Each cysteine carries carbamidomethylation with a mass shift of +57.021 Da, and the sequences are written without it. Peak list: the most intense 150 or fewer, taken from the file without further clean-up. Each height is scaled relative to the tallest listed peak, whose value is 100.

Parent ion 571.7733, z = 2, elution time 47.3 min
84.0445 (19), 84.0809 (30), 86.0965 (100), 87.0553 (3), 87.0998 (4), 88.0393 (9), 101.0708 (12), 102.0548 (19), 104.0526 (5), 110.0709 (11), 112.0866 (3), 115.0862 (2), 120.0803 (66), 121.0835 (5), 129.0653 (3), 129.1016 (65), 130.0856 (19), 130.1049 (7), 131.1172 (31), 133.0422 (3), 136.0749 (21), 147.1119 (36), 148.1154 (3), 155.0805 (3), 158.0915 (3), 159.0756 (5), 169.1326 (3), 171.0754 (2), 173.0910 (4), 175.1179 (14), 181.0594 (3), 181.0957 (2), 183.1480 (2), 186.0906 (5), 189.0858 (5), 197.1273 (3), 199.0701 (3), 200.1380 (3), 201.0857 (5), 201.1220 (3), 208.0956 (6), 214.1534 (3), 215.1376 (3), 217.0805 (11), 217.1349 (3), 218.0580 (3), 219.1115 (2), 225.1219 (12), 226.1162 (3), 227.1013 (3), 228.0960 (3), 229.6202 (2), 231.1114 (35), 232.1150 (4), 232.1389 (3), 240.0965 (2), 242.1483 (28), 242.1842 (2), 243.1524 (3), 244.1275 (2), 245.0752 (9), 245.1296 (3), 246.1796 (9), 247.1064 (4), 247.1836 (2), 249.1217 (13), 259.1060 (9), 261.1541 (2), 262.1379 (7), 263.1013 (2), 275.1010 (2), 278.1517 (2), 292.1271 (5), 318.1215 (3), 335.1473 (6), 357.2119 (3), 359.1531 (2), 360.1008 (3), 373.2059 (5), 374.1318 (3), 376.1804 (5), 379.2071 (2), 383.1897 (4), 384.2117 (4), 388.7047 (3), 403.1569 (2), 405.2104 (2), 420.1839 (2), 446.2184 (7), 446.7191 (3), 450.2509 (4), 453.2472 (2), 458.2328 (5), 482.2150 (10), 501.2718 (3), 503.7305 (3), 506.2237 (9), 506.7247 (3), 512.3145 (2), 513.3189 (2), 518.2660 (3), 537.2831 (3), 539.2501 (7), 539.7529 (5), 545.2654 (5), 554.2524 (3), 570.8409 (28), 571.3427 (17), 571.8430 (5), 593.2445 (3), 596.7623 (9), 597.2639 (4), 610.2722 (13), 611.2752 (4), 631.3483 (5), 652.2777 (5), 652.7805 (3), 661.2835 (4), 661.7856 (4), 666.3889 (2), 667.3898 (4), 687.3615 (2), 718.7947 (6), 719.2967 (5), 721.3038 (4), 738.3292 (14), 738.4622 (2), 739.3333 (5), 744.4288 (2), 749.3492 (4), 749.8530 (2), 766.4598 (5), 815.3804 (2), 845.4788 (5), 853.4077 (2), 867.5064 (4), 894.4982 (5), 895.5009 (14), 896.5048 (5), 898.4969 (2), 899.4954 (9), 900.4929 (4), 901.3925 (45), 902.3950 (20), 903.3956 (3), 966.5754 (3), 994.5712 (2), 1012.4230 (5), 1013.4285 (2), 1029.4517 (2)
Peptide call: LQYQQFCR
Conf.: 0.99
Could also be: nothing close
Chemical formula: C50H75N15O14S | Calculated mass: 1141.5339 Da | Bond coverage: 7 of 7 | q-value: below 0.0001
Explained peaks: 84.04 [imm Q-17], 86.10 [imm L/I], 87.10 [imm L/I isotope], 101.07 [imm Q], 112.09 [imm R-17], 120.08 [imm F], 121.08 [imm F isotope], 133.04 [imm C(cam)], 136.07 [imm Y], 158.09 [y_1-17], 175.12 [y_1], 214.15 [a_2], 225.12 [b_2-17], 242.15 [b_2], 243.15 [b_2 isotope], 318.12 [y_2-17], 335.15 [y_2], 405.21 [b_3], 420.18 [int QYQ], 482.22 [y_3], 593.24 [y_4-17], 610.27 [y_4], 611.28 [y_4 isotope], 721.30 [y_5-17], 738.33 [y_5], 739.33 [y_5 isotope], 901.39 [y_6], 902.40 [y_6 isotope], 903.40 [y_6 2nd isotope], 1012.42 [y_7-17], 1013.43 [y_7-17 isotope], 1029.45 [y_7]

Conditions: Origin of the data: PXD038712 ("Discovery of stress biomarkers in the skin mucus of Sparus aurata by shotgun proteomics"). Species: Sparus aurata. The sample: material: skin mucus; treatment: hypoxia. The proteins underwent trypsin digestion. MS used: Q Exactive.